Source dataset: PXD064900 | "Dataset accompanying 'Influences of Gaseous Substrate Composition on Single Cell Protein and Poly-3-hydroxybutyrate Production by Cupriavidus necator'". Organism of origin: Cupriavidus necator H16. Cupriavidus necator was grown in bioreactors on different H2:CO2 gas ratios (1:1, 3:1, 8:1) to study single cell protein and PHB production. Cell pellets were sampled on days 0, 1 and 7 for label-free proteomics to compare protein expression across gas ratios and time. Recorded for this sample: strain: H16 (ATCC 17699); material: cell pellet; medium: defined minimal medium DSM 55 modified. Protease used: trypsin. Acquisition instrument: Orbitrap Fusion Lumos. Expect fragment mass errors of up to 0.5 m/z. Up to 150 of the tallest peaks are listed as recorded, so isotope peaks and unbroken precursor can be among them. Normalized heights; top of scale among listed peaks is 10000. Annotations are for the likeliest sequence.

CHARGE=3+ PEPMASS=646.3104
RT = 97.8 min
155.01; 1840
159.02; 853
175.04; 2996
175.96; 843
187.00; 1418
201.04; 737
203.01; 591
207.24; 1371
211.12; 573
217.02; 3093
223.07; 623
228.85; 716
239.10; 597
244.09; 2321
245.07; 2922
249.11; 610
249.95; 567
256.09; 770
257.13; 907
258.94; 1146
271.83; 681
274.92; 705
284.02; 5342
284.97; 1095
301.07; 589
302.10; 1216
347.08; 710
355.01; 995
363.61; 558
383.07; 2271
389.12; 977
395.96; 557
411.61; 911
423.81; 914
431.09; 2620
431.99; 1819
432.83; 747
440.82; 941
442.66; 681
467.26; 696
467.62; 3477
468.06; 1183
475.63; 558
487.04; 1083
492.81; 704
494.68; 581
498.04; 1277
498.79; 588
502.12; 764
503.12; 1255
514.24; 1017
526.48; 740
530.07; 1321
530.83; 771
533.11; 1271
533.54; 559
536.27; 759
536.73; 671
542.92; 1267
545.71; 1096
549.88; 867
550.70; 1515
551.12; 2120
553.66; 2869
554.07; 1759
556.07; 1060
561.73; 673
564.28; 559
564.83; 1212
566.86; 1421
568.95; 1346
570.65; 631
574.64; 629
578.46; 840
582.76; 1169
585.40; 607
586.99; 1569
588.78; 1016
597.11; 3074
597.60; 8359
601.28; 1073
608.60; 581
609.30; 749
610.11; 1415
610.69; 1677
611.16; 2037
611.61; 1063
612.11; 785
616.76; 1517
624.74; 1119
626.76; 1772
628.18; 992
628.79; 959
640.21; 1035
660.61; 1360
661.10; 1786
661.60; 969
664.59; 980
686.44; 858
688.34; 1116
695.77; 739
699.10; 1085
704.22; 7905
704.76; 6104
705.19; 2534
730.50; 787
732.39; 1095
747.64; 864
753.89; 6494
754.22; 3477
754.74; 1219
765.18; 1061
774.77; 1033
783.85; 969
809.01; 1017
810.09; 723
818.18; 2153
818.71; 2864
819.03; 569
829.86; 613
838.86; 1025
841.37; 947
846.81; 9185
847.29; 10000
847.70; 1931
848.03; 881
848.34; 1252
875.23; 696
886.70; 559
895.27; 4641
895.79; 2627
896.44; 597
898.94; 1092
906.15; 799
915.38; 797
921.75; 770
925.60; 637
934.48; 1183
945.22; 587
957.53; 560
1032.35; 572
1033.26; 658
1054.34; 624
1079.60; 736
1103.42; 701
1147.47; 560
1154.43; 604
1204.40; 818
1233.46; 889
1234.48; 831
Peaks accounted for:
y1: 175.04
a2: 217.02
b2: 245.07
b3-H2O: 284.02
b3: 302.10
y3: 347.08
b4: 431.09
y8(2+): 467.62
b5: 530.07
y10(2+): 553.66
y17(3+): 597.60
y11(2+) or b12(2+): 611.16
y12(2+): 661.10
y13(2+): 704.22
y14(2+): 753.89
y16(2+): 847.29
y17(2+): 895.27
y8: 934.48
Interpretation: FPGEVSVDGDAFRVNGDR
Match probability: 0.99
Modified residues: none; Elemental formula: C83H125N25O29; Calculated monoisotopic mass: 1935.9075 Da; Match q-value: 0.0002; Measured neutral mass: 1935.909 Da; Residues whose order the peaks leave open: V7-D8, G9-D10, A11-N15, G16-D17